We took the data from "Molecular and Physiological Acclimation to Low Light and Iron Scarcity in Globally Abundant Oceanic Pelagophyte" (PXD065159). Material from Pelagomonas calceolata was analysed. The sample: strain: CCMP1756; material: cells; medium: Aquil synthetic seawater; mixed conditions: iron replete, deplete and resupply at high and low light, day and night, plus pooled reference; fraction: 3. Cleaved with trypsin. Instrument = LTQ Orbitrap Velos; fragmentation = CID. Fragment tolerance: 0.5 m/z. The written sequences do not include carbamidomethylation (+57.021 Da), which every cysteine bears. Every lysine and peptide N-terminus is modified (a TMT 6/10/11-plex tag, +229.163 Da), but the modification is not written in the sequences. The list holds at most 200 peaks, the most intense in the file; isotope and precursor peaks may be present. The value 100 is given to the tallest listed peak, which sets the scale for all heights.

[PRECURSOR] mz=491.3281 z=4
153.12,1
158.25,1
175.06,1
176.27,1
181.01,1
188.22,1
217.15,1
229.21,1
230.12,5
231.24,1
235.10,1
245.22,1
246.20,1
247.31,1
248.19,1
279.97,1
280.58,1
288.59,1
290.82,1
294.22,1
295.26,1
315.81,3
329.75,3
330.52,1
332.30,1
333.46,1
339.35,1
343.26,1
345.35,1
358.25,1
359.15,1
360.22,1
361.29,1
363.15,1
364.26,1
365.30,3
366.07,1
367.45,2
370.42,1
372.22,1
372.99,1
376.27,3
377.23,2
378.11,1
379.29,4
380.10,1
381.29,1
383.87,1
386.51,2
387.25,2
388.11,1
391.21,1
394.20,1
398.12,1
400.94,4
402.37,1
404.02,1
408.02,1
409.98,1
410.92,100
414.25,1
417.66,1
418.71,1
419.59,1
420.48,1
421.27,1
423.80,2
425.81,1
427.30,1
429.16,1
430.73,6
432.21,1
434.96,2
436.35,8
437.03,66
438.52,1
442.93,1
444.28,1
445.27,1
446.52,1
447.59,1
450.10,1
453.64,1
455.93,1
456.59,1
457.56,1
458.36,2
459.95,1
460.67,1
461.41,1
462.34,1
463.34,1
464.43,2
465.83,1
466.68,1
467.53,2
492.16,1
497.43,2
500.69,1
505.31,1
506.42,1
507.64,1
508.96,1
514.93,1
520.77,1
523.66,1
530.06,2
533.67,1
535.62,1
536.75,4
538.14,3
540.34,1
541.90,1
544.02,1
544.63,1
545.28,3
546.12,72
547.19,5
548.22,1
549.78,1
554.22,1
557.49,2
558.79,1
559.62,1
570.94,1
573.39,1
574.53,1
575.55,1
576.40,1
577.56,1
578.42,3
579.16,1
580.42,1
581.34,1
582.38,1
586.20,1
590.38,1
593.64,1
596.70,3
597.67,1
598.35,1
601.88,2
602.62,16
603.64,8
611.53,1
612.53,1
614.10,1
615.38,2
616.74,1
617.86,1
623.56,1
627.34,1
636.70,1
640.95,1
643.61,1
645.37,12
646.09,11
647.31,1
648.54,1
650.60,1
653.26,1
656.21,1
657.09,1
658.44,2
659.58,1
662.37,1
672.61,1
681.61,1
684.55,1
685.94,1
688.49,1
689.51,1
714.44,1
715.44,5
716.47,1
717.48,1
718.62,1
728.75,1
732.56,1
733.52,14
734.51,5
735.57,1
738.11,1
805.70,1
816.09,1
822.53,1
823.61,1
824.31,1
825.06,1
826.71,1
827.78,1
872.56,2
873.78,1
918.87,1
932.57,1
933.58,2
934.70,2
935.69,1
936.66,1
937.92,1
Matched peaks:
m/z 376.27: y1
m/z 733.52: y2
m/z 367.45: y2++
m/z 546.12: y5++
m/z 658.44: b2
m/z 329.75: b2++
m/z 379.29: b3++
m/z 872.56: b4
m/z 437.03: b4++
m/z 715.44: y2-H2O
m/z 659.58: b2 iso1
m/z 716.47: y2-H2O iso1
m/z 734.51: y2 iso1
Leading candidate: KAVDPFLKK, confident, 99%
Modifications: only the fixed ones | Formula: C82[13C]16H164N16[15N]4O20 | Calculated monoisotopic mass: 1961.2849 Da | Precursor mass error: -0.8 ppm | Intensity explained: 36% | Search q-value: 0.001 | Order taken from the database: K1-A2, P5-L7